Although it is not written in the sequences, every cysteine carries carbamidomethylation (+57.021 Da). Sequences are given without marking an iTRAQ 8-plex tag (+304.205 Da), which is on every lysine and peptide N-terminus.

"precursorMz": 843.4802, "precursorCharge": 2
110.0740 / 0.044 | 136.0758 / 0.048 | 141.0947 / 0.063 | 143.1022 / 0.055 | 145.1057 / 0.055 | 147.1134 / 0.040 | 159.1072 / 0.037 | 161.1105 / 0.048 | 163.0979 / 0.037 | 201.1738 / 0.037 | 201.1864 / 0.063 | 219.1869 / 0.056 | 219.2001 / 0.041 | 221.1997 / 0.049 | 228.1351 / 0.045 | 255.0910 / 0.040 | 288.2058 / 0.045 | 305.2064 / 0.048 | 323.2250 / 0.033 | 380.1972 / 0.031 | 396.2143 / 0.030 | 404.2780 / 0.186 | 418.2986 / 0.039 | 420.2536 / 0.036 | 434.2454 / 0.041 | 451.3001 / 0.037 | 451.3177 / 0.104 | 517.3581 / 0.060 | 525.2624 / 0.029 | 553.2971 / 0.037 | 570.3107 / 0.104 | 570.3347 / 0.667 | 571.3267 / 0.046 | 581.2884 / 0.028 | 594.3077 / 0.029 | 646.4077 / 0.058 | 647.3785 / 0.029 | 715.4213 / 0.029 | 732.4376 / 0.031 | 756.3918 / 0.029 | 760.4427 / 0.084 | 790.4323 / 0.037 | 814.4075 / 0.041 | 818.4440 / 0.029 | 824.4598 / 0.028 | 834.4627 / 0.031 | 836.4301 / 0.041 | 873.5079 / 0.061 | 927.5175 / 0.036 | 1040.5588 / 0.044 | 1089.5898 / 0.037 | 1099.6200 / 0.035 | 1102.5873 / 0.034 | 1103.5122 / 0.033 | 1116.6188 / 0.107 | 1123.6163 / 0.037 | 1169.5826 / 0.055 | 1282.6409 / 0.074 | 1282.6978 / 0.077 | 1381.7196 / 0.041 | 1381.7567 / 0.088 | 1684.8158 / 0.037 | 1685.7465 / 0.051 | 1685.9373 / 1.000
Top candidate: VLENLGADPANIR
Match probability: 99%
Calculated monoisotopic mass: 1684.9415 Da | Precursor mass error: +2.6 ppm | Intensity explained: 53% | Cleavages seen: 7 of 12 | From protein: Chaperone protein (DS421_19g657660, A0A6B9V9E2) | Residues: 31-43 | Organism: Arachis hypogaea | Residues whose order the peaks leave open: L5-G6, A7-D8, P9-N11, I12-R13
Assigned peaks:
110.0740 / 0.044 [unassigned] | 136.0758 / 0.048 [unassigned] | 141.0947 / 0.063 [unassigned] | 143.1022 / 0.055 [unassigned] | 145.1057 / 0.055 [unassigned] | 147.1134 / 0.040 [unassigned] | 159.1072 / 0.037 [unassigned] | 161.1105 / 0.048 [unassigned] | 163.0979 / 0.037 [unassigned] | 201.1738 / 0.037 [unassigned] | 201.1864 / 0.063 [unassigned] | 219.1869 / 0.056 [unassigned] | 219.2001 / 0.041 [unassigned] | 221.1997 / 0.049 [unassigned] | 228.1351 / 0.045 [unassigned] | 255.0910 / 0.040 [unassigned] | 288.2058 / 0.045 [y2] | 305.2064 / 0.048 [unassigned] | 323.2250 / 0.033 [unassigned] | 380.1972 / 0.031 [unassigned] | 396.2143 / 0.030 [unassigned] | 404.2780 / 0.186 [b1] | 418.2986 / 0.039 [unassigned] | 420.2536 / 0.036 [unassigned] | 434.2454 / 0.041 [unassigned] | 451.3001 / 0.037 [unassigned] | 451.3177 / 0.104 [unassigned] | 517.3581 / 0.060 [b2] | 525.2624 / 0.029 [unassigned] | 553.2971 / 0.037 [unassigned] | 570.3107 / 0.104 [unassigned] | 570.3347 / 0.667 [y5] | 571.3267 / 0.046 [unassigned] | 581.2884 / 0.028 [unassigned] | 594.3077 / 0.029 [unassigned] | 646.4077 / 0.058 [b3] | 647.3785 / 0.029 [unassigned] | 715.4213 / 0.029 [unassigned] | 732.4376 / 0.031 [unassigned] | 756.3918 / 0.029 [y7] | 760.4427 / 0.084 [b4] | 790.4323 / 0.037 [unassigned] | 814.4075 / 0.041 [unassigned] | 818.4440 / 0.029 [unassigned] | 824.4598 / 0.028 [unassigned] | 834.4627 / 0.031 [parent-H2O++] | 836.4301 / 0.041 [unassigned] | 873.5079 / 0.061 [unassigned] | 927.5175 / 0.036 [unassigned] | 1040.5588 / 0.044 [y10] | 1089.5898 / 0.037 [unassigned] | 1099.6200 / 0.035 [unassigned] | 1102.5873 / 0.034 [unassigned] | 1103.5122 / 0.033 [unassigned] | 1116.6188 / 0.107 [b8] | 1123.6163 / 0.037 [unassigned] | 1169.5826 / 0.055 [y11] | 1282.6409 / 0.074 [unassigned] | 1282.6978 / 0.077 [y12] | 1381.7196 / 0.041 [b11-NH3] | 1381.7567 / 0.088 [unassigned] | 1684.8158 / 0.037 [unassigned] | 1685.7465 / 0.051 [unassigned] | 1685.9373 / 1.000 [parent]

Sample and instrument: Sampled organism(s): Arachis hypogaea. The sample: run type: fraction series; material: shell; extract: high-pH reversed-phase peptide fraction; itraq channels: mixed treatment conditions. Enzyme used for proteolysis: trypsin. MS/MS acquired on TripleTOF 5600.